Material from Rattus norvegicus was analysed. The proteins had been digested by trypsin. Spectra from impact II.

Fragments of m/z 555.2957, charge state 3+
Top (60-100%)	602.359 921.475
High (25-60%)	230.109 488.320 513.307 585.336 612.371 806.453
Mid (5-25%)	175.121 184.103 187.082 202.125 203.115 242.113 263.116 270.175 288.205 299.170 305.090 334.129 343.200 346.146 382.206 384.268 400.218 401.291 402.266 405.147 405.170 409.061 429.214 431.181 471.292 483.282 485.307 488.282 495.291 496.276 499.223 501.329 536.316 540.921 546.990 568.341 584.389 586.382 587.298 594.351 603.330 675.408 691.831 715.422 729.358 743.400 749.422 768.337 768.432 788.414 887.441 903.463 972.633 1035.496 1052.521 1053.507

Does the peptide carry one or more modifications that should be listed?
No modification to report.

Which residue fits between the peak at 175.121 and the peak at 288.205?
The separation is 113.084, consistent with leucine or isoleucine (L/I) at residue mass 113.084.

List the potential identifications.
TQLGLVMDGFNSLLR
How sure: 99%

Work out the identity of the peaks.
y_1 175.121; y_2 288.205; y_3 401.291; y_4 488.320; y_5 602.359; y_6 749.422; y_7 806.453; y_8 921.475; y_9 1052.521; b_2 230.109; b_3 343.200; b_4 400.218; b_5 513.307; b_6 612.371; b_7 743.400; y_3-NH3 384.268; y_4-NH3 471.292; y_5-NH3 585.336; y_8-H2O 903.463; y_9-NH3 1035.496; b_4-H2O 382.206; b_5-H2O 495.291; b_5-NH3 496.276; b_6-H2O 594.351; a_5 485.307; a_7 715.422; QLG internal 299.170; VMD internal 346.146

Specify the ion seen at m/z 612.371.
You are looking at b_6 at m/z 612.371, which corresponds to the first 6 residues (TQLGLV), charge 1+.